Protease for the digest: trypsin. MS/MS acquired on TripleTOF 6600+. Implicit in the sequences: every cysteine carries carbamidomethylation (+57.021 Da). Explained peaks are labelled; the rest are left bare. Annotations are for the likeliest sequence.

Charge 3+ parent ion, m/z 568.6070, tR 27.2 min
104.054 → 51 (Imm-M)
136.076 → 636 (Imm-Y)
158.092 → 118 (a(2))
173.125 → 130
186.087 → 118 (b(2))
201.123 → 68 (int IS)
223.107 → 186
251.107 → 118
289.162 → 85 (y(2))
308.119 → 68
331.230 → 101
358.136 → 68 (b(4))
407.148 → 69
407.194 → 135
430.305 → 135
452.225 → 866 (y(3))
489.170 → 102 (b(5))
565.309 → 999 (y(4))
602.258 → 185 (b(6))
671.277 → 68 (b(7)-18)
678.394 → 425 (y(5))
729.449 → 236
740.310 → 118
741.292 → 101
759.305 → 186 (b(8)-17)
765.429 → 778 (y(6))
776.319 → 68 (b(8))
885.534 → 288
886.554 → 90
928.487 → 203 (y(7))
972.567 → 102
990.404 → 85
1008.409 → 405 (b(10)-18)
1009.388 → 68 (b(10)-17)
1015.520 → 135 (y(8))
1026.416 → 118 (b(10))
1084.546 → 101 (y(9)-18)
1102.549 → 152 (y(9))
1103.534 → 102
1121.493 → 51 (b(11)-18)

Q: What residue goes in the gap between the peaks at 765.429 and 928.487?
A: Gap of 163.058 observed, consistent with residue mass 163.063 for tyrosine (Y).

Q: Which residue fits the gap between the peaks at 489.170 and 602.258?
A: Difference 113.088, in line with leucine or isoleucine (L/I) (residue mass 113.084).

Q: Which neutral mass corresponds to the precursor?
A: It comes to 1702.799 Da, via (m/z − 1.00728) × 3.

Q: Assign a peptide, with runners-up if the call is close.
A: NAGDMISSYSILYNR
Confidence: 0.99

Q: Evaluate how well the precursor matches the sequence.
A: The deviation from the calculated m/z of 568.6068 is +0.4 ppm.

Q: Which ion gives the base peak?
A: The m/z 565.309 peak is y(4), meaning the last 4 residues (LYNR), charge 1+.